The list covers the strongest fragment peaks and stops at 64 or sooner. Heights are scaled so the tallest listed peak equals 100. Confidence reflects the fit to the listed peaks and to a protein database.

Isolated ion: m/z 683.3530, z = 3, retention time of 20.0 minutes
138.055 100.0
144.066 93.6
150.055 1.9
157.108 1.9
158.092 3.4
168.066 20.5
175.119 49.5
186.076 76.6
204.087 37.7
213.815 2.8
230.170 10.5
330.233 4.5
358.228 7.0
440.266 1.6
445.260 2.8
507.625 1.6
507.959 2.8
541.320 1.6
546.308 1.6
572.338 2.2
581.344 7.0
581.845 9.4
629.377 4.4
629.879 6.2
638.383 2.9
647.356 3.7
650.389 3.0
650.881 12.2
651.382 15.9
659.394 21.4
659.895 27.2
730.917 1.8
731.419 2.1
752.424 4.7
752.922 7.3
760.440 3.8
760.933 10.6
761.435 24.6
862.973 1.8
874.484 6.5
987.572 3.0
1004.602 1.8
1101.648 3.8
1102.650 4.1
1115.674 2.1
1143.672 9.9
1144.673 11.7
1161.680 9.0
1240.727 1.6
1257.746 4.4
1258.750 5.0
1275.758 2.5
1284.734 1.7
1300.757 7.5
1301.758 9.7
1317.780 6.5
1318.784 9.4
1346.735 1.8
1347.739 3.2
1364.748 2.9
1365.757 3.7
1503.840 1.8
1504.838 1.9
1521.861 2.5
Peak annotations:
* 138.055 = HexNAc fragment
* 144.066 = HexNAc fragment
* 186.076 = HexNAc-H2O
* 175.119 = y(1)
* 204.087 = HexNAc
* 659.895 = Y0(2+) 13C
* 659.394 = Y0(2+)
* 168.066 = HexNAc-2H2O
* 1144.673 = b(8) 13C
* 760.933 = Y1(2+)
* 230.170 = intact tag
* 1143.672 = b(8)
* 1318.784 = Y0 13C
* 358.228 = b(1)
* 874.484 = b(6)
* 1317.780 = Y0
* 330.233 = a(1)
* 760.440 = b(5)
* 647.356 = b(4)
* 158.092 = y(1)-NH3
* 987.572 = b(7)
* 445.260 = b(2)
* 507.959 = Y1(3+) 13C
* 572.338 = b(8)(2+)
* 1115.674 = a(8)
* 157.108 = y(1)-H2O
* 546.308 = b(3)
* 507.625 = Y1(3+)
* 541.320 = y(4)-NH3
Peptide candidates:
#1 [TMT6plex]-QSTTLNLRR plus O-linked sugar of composition HexNAc2Hex2 (+730.264 Da), site not determined (strong)

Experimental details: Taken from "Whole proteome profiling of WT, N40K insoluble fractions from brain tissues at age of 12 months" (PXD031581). The sample analysed here came from Mus musculus. The sample: run type: fraction series; material: hippocampus; time: 12 months of age; extract: RIPA-insoluble fraction (8 M urea, 2% SDS); tmt mix: wild type and N40K transgenic; fraction: 25. enzyme=trypsin. The peptide ions were fragmented by HCD; the mass spectrometer was Q Exactive HF.